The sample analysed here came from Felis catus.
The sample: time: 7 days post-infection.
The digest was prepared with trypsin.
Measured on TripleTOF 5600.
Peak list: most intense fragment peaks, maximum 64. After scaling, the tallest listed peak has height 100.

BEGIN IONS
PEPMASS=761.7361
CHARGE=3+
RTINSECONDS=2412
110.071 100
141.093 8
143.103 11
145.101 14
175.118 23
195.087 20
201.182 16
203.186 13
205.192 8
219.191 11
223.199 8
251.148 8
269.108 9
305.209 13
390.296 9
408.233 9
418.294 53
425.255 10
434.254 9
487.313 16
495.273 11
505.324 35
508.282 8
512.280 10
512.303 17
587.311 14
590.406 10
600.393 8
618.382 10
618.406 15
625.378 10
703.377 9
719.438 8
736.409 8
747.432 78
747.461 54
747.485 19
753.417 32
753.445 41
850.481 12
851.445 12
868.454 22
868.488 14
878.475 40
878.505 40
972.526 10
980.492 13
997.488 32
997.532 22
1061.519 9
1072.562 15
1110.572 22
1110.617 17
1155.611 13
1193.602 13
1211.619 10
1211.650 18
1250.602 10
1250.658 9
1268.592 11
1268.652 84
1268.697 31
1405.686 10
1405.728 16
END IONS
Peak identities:
- y1 +R, 175.12
- y3 +HL, 425.26
- y4 +S, 512.30
- y5 +L, 625.38
- y6 +Q, 753.45
- y7 +D, 868.45
- y8 +E, 997.49
- y9 +L, 1110.57
- y10 +T, 1211.65
- y11 +G, 1268.65
- y12 +H, 1405.73
- y12++, 703.38
- b1 +(+304.21)-I, 418.29
- b2 +S, 505.32
- b3 +I, 618.41
- b4 +E, 747.46
- b5 +M, 878.51
- b6++ +H, 508.28
- b7 +G, 1072.56
- b8++ +T, 587.31
- y3-NH3, 408.23
- y4-NH3, 495.27
- y6-NH3, 736.41
- y7-NH3, 851.45
- y8-NH3, 980.49
- y11-H2O, 1250.66
- b2-H2O, 487.31
- b3-H2O, 600.39
- b6-H2O, 997.53
- b8-H2O, 1155.61
- b9-H2O, 1268.70
- a1, 390.30
- internal HG, 195.09
- internal HL, 251.15
- internal MH, 269.11
- H immonium, 110.07
- whole tag, 305.21
Best hit: (+304.21)-ISIEMHGTLEDQLSHLR
Match probability: 99%
Molecular formula: C91[13C]7H163N28[15N]O31S
Precursor mass error: -5.7 ppm
From protein: Actinin alpha 1 (ACTN1, A0ABI8ADT8)
Protein positions: 665-681
Species: Felis catus
Observed mass: 2282.186 Da
Order not fixed by the main ion series: H15-L16